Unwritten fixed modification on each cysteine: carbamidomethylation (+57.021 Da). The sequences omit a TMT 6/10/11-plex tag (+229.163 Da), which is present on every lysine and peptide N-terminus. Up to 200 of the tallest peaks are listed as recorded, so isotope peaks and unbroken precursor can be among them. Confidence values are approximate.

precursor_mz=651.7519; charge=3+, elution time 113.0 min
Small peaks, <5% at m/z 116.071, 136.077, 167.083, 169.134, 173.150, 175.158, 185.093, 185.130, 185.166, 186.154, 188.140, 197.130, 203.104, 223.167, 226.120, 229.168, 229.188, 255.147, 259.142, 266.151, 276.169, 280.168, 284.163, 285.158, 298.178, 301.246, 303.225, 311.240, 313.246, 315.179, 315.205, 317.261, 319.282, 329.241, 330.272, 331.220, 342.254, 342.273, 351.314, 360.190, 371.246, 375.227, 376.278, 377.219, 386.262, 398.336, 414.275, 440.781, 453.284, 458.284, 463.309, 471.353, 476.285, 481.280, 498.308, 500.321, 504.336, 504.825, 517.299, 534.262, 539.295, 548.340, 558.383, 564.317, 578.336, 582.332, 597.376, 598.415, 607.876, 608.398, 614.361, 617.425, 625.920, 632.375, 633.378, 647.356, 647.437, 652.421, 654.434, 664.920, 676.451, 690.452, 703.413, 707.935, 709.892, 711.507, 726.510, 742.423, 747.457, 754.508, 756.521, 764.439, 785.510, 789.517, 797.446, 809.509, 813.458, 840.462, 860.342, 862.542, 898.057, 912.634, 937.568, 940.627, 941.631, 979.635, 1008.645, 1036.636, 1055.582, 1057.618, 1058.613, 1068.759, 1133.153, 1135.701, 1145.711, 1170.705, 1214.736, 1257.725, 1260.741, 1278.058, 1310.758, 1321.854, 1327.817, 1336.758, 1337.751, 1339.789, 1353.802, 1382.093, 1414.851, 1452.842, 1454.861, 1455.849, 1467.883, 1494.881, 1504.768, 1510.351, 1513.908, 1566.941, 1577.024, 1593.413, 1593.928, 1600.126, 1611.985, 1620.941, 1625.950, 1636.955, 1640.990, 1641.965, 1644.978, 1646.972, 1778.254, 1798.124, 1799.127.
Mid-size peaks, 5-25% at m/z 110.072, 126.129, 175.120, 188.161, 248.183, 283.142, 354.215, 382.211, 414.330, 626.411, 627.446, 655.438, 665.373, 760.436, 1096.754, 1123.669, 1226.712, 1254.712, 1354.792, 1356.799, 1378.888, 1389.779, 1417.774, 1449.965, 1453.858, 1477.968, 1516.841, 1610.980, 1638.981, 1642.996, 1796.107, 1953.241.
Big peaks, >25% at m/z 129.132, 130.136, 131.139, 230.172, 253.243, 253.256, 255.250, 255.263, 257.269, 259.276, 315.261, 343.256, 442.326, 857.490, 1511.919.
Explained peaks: 175.120 (y1 +R), 276.169 (y2 +T), 377.219 (y3 +T), 476.285 (y4 +V), 632.375 (y6 +GV), 703.413 (y7 +A), 760.436 (y8 +G), 857.490 (y9 +P), 607.876 (y10^2+ +K), 707.935 (y12^2+ +SL), 1511.919 (y13 +P), 1610.980 (y14 +V), 343.256 (b1 +I), 442.326 (b2 +V), 626.411 (b4 +PS), 1096.754 (b6 +LK), 625.920 (b8^2+ +PG), 1378.888 (b10 +AG), 1477.968 (b11 +V), 1577.024 (b12 +V), 259.142 (y2-NH3), 360.190 (y3-NH3), 614.361 (y6-H2O), 742.423 (y8-H2O), 840.462 (y9-NH3), 1494.881 (y13-NH3), 747.457 (y13-H2O^2+), 608.398 (b4-H2O), 315.261 (a1), 414.330 (a2), 598.415 (a4), 1068.759 (a6), 1449.965 (a11), 1953.241 (prec), 226.120 (int. PGA), 266.151 (int. VPS-H2O), 280.168 (int. PSL-H2O), 283.142 (int. PGAG), 284.163 (int. VPS), 285.158 (int. GAGV), 298.178 (int. PSL), 382.211 (int. PGAGV), 481.280 (int. PGAGVV), 558.383 (int. SLK), 655.438 (int. PSLK), 809.509 (int. PSLKPG), 230.172 (intact tag), 126.129 (reporter), 129.132 (reporter), 130.136 (reporter), 131.139 (reporter), 633.378 (y6 13C), 1611.985 (y14 13C)
Call: IVPSLKPGAGVVTTR
Certainty: very strong
Elemental formula: C83[13C]8H159N21[15N]2O23 | Calculated mass: 1952.2188 Da | Error: +7.7 ppm | Intensity explained: 48% | Backbone bonds with an ion: 14 of 14 | Neutral mass: 1952.234 Da

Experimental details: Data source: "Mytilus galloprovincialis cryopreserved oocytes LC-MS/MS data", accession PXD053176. The sample was obtained from Mytilus galloprovincialis. Experimental condition: material: oocytes; multiplexed conditions: seawater control, DMSO 1.5 M, ethylene glycol 1.5 M, each cryoprotectant with flash freezing or monitored slow freezing; fraction: 8. Enzyme used for proteolysis: trypsin. The experiment used LTQ Orbitrap Elite as its mass spectrometer.